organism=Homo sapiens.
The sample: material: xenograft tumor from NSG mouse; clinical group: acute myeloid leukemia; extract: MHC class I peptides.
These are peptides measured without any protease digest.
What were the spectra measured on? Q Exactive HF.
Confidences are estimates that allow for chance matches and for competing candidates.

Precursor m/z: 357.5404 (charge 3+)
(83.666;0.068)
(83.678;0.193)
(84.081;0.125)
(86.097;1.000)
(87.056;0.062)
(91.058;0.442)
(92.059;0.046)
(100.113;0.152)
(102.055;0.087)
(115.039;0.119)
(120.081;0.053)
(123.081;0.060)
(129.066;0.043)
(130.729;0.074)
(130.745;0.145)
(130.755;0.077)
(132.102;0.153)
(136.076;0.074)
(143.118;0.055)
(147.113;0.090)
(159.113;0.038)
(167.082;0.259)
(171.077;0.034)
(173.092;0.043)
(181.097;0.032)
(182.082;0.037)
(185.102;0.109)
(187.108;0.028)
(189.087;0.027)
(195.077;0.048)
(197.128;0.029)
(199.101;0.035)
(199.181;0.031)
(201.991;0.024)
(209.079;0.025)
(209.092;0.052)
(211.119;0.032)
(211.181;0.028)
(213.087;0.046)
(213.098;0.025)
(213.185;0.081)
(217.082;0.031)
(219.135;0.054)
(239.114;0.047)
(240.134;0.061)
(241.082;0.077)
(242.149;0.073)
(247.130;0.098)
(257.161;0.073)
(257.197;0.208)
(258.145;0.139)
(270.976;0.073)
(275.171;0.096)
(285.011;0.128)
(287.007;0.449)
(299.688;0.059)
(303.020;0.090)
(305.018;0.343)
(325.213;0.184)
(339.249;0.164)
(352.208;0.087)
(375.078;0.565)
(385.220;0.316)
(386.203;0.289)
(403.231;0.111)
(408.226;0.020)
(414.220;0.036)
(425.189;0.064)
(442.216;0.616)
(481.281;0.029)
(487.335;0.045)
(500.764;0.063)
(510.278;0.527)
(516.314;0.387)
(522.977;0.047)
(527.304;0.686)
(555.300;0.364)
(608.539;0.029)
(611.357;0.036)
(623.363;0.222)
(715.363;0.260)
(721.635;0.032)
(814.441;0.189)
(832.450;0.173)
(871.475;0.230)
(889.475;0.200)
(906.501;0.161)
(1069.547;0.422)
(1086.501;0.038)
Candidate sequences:
- GRNNLIQQK [0.99]
Modified residues: none; Molecular formula: C44H79N17O14; Calculated mass: 1069.5992 Da; Mass error: +0.1 ppm; Share of listed intensity explained: 35%; Bond coverage: 5 of 8; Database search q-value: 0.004
Annotated peaks: 147.113: y1 +K | 275.171: y2 +Q | 403.231: y3 +Q | 516.314: y4 +I | 442.216: b4 | 555.300: b5 +L | 257.161: y2-18 | 258.145: y2-17 | 385.220: y3-18 | 386.203: y3-17 | 425.189: b4-17 | 213.098: b4-17^2+ | 414.220: a4 | 527.304: a5 | 84.081: K-17 immonium | 86.097: L/I immonium | 87.056: N immonium